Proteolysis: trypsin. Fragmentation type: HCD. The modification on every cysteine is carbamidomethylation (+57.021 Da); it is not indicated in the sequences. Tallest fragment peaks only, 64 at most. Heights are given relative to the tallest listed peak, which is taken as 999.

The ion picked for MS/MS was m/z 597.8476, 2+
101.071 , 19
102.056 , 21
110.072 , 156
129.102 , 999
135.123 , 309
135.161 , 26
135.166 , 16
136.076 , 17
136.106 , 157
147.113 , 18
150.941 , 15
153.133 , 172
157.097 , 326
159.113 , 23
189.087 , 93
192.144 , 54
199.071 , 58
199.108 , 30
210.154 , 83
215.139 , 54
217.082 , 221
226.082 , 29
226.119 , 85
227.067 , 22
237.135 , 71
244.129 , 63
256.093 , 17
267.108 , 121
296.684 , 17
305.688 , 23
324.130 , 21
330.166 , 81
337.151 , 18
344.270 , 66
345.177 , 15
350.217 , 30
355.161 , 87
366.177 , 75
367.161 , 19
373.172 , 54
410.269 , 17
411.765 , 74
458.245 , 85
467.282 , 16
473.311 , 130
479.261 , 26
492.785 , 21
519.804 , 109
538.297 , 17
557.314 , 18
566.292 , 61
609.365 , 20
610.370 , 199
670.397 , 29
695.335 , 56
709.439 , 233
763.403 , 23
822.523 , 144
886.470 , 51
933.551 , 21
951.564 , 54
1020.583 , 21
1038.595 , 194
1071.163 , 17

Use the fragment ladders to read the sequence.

The precursor ion at m/z 597.8476 carries charge 2+, so its neutral mass is 1193.681 Da.

y series, C-terminal end first, starting from the mass of water plus a proton (19.018):
y1 153.133: +134.115 = K(+6.02)
y? 344.270: +191.137 = a gap, left open
y? 473.311: +129.041 = E
y? 610.370: +137.059 = H
y? 709.439: +99.069 = V
y? 822.523: +113.084 = L/I
y? 951.564: +129.041 = E
y? 1038.595: +87.031 = S
From the final y ion to the full peptide (MH+): 156.09 = a gap that may be R, or G + V (this step gives no order)

Stepping through the b ions from the N-terminus, beginning from a proton (1.007):
b? 157.097: +156.090 = a gap that may be R, or G + V (this step gives no order)
b? 244.129: +87.032 = S
b? 373.172: +129.043 = E

These singly charged ions give only part of the sequence: [gap 156.090]SELVHE[gap 191.137]K(+6). Each L may be isoleucine.

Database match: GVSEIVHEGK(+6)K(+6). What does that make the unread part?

GV weighs 156.090, for the gap of 156.090.
GK(+6) weighs 191.137, for the gap of 191.137.
Peptide mass: 1193.681 Da (calculated).

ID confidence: 98%
Interpreted peaks: Imm-E (102.056), Imm-H (110.072), a2+ (129.102), y1-H2O+ (135.123), y1-NH3+ (136.106), y1+ (153.133), b2+ (157.097), internal SE-CO (189.087), internal GK(+6) (192.144), internal SE-H2O (199.071), internal SE (217.082), b3-H2O+ (226.119), internal VH (237.135), b3+ (244.129), internal HE (267.108), y5-H2O++ (296.684), y5++ (305.688), internal HEG (324.130), internal SEI (330.166), y3+ (344.270), a4+ (345.177), internal IVH (350.217), b4-H2O+ (355.161), internal VHE (366.177), b4+ (373.172), y7++ (411.765), internal HEGK(+6) (458.245), y8-H2O++ (467.282), y4+ (473.311), internal EIVH (479.261), y9++ (519.804), y5+ (610.370), y6+ (709.439), y7+ (822.523), y8-H2O+ (933.551), y8+ (951.564), y9-H2O+ (1020.583), y9+ (1038.595)